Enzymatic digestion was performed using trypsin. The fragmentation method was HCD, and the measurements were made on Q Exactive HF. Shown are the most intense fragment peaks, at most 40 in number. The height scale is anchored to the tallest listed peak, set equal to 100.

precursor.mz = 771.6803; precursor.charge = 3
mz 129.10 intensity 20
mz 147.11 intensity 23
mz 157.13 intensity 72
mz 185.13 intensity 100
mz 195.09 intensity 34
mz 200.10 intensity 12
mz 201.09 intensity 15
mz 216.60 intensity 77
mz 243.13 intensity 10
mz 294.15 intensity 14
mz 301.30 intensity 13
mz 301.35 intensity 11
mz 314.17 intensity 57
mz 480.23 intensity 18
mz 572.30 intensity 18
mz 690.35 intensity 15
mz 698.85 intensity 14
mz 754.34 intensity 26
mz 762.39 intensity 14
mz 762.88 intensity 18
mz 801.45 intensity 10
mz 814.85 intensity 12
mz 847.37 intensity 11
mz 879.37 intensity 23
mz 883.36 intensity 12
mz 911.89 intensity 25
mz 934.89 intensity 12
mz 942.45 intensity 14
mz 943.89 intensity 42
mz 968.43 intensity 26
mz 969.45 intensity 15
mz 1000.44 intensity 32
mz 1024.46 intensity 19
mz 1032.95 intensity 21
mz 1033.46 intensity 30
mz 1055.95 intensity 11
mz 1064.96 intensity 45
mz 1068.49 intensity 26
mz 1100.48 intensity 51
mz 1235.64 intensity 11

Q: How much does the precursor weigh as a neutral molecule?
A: (m/z − 1.00728) × 3 = 2312.019 Da.

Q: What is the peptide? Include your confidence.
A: IAELEEERSQGSTSNSDWM[Oxidation]K - 99%

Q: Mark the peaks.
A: y1 (147.11), y2 (294.15), y3 (480.23), y7 (883.36), y14^2 (814.85), y15^2 (879.37), y16^2 (943.89), y17^2 (1000.44), y18^2 (1064.96), y19^2 (1100.48), b2 (185.13), b3 (314.17), y1-18 (129.10), y15-64^2 (847.37), y16-64^2 (911.89), y16-18^2 (934.89), y17-64^2 (968.43), y18-18^2 (1055.95), a2 (157.13), int AE (201.09), int EL (243.13)

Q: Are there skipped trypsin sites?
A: Cleavage was missed after R8, for a total of 1.